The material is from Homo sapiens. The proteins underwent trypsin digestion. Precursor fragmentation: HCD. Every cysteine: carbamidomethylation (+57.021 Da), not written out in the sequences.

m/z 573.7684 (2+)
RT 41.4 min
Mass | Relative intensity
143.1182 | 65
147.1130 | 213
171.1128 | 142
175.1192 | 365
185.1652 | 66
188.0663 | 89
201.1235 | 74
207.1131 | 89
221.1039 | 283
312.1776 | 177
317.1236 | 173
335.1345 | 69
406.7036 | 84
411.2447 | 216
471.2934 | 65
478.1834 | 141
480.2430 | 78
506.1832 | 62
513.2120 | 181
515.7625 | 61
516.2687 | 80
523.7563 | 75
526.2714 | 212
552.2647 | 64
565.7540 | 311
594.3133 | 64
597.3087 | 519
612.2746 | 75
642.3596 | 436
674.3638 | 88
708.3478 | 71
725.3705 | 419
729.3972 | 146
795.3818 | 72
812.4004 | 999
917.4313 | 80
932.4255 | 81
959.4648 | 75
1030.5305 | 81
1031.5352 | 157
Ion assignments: 175.1192 (y(1)), 188.0663 (b(2)), 312.1776 (y(2)), 317.1236 (b(3)-H2O), 335.1345 (b(3)), 406.7036 (y(7)++), 411.2447 (y(3)), 480.2430 (y(8)++), 523.7563 (y(9)++), 526.2714 (y(4)), 597.3087 (y(5)), 708.3478 (y(6)-NH3), 725.3705 (y(6)), 795.3818 (y(7)-NH3), 812.4004 (y(7)), 959.4648 (y(8))
Call: [+43.0058]-GSFSQADVHR
Probability: 99%
Modifications: carbamylation on the N-terminus | Monoisotopic mass: 1145.5214 Da | Precursor error: +0.8 ppm | Share of listed intensity explained: 54% | Bond coverage: 9 of 9 | Neutral mass: 1145.522 Da | Residues whose order the peaks leave open: none